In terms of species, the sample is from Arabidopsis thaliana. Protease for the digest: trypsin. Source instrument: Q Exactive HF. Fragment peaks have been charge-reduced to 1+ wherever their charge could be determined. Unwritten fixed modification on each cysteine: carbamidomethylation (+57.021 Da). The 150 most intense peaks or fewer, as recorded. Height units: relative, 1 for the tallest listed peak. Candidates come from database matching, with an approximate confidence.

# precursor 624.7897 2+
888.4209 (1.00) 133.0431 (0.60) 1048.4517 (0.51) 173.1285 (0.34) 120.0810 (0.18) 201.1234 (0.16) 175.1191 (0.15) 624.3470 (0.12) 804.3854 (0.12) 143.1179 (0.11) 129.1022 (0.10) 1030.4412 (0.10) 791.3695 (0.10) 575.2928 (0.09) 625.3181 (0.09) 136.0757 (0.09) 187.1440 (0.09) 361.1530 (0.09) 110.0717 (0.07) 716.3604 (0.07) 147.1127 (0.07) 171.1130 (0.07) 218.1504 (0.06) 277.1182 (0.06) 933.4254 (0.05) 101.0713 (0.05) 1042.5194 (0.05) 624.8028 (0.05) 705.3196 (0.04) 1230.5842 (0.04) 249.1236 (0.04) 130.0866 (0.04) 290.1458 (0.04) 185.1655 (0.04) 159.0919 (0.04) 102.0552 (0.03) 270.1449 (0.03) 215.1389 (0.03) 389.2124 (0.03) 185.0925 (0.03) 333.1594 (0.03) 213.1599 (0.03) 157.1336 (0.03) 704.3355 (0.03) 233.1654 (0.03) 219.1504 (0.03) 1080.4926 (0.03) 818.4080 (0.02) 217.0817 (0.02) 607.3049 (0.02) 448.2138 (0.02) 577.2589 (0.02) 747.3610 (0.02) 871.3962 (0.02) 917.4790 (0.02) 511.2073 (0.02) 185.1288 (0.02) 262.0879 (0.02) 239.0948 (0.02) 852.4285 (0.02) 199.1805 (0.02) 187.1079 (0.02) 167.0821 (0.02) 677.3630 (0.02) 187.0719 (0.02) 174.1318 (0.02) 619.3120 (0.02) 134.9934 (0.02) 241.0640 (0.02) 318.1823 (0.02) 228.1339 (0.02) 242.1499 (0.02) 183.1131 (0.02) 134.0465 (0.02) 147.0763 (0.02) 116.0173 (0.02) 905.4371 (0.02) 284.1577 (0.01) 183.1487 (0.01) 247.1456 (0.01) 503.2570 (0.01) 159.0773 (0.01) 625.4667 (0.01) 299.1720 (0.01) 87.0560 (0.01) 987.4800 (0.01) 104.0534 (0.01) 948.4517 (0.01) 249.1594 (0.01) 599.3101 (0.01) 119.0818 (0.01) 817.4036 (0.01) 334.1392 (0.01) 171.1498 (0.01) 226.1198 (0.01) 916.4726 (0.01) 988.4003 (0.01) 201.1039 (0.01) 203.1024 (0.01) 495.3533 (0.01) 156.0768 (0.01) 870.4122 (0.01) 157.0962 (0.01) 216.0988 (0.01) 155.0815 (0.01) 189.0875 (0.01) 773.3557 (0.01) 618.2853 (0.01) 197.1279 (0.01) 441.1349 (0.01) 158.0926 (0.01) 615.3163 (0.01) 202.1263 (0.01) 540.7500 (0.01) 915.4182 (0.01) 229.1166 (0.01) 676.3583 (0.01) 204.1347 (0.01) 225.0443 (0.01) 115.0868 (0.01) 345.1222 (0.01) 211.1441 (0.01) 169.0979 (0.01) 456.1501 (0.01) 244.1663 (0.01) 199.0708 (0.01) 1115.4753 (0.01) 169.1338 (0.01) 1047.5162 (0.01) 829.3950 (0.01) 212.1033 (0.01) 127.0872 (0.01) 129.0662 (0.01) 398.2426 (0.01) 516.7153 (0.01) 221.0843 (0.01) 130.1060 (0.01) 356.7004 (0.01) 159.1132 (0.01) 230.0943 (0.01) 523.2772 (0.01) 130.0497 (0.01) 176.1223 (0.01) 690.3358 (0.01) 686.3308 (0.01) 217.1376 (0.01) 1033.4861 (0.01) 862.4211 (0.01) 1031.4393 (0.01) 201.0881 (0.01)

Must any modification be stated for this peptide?
Modifications to report: none.

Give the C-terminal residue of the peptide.
Arginine (R).

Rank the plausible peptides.
SLCPSEWVDR [high, 99%]

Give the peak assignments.
102.06 = immonium E; 133.04 = immonium C(cam); 134.05 = immonium C(cam) isotope; 157.10 = internal PS-CO; 158.09 = y1-NH3; 159.09 = immonium W; 167.08 = internal PS-H2O; 173.13 = a2; 174.13 = a2 isotope; 175.12 = y1; 176.12 = y1 isotope; 183.11 = b2-H2O; 185.09 = internal PS; 189.09 = internal SE-CO; 199.07 = internal SE-H2O; 201.12 = b2; 202.13 = b2 isotope; 217.08 = internal SE; 290.15 = y2; 333.16 = a3; 345.12 = internal CPS; 361.15 = b3; 389.21 = y3; 575.29 = y4; 686.33 = y5-H2O; 704.34 = y5; 773.36 = y6-H2O; 791.37 = y6; 870.41 = y7-H2O; 871.40 = y7-NH3; 888.42 = y7; 1030.44 = y8-H2O; 1031.44 = y8-H2O isotope; 1048.45 = y8

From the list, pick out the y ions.
y1, y2, y3, y4, y5, y6, y7 and y8.